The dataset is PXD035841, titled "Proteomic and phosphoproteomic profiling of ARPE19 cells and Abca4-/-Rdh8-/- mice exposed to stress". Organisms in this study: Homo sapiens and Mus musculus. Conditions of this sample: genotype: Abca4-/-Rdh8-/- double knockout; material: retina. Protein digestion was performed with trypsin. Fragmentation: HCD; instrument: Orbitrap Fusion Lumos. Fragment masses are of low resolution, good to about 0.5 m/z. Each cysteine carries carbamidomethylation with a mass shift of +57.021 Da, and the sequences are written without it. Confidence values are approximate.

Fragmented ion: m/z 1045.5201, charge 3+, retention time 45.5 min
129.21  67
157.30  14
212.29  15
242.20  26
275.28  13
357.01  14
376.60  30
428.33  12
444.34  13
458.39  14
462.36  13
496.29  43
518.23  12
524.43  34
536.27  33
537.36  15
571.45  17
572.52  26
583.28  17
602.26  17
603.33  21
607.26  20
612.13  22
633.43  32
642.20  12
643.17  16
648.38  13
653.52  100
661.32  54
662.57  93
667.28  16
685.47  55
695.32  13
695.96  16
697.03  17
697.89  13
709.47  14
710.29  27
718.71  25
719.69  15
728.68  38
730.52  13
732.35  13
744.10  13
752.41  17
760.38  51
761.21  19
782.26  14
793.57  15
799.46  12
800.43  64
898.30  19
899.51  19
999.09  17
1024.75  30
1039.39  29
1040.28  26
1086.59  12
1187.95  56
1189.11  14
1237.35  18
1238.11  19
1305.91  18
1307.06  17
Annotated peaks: 662.57 = b12^2; 129.21 = y1-18; 1187.95 = y21^2; 661.32 = b6; 760.38 = b7; 496.29 = a5; 524.43 = b5; 536.27 = y4; 1039.39 = precursor-18^3; 607.26 = y5; 761.21 = b7 M+1; 898.30 = y8; 1237.35 = y22^2; 1305.91 = y23^2; 583.28 = b10^2; 537.36 = y4 M+1; 275.28 = y2; 462.36 = b8^2; 518.23 = y4-18
Proposed sequence: ALSDHHVYLEGTLLKPNM[+15.9949]VTPGHACTQK at M+1, probability 45%; else ALSDHHVYLEGTLLKPN[+0.9840]M[+15.9949]VTPGHACTQK, probability 30%